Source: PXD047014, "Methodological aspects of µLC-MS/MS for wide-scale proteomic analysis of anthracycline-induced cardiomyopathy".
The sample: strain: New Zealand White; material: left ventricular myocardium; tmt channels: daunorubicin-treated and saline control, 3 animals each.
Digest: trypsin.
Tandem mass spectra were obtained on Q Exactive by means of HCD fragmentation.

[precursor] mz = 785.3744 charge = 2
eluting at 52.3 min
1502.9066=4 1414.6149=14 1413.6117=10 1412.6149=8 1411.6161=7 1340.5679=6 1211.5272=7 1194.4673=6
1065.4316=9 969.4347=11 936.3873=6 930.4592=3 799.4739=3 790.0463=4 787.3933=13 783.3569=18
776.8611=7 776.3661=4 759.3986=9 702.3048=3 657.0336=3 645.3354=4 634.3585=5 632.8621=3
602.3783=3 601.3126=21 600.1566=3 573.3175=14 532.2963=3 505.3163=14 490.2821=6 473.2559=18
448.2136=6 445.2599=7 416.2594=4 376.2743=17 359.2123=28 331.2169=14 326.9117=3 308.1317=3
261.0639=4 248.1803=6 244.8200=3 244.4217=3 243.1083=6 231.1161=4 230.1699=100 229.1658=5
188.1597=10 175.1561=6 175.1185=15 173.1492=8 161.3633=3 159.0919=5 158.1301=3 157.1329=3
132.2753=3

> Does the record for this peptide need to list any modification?
Affirmative: a TMT 6/10/11-plex tag on the N-terminus, methylthio (MMTS) blocking on C5 and a TMT 6/10/11-plex tag on K8.

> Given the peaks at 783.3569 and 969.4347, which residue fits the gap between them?
Measured gap 186.0778 versus residue mass 186.0793: a match to tryptophan (W).

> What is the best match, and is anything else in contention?
* (+229.16)-ENQWC(+45.99)EEK(+229.16) (0.99)

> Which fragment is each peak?
376.2743,y1
505.3163,y2
634.3585,y3
783.3569,y4
969.4347,y5
1211.5272,y7
359.2123,b1
473.2559,b2
601.3126,b3
787.3933,b4
936.3873,b5
1065.4316,b6
1194.4673,b7
331.2169,a1
445.2599,a2
573.3175,a3
759.3986,a4
776.3661,parent-H2O++
776.8611,parent-NH3++
243.1083,NQ internal
159.0919,immonium W
230.1699,tag ion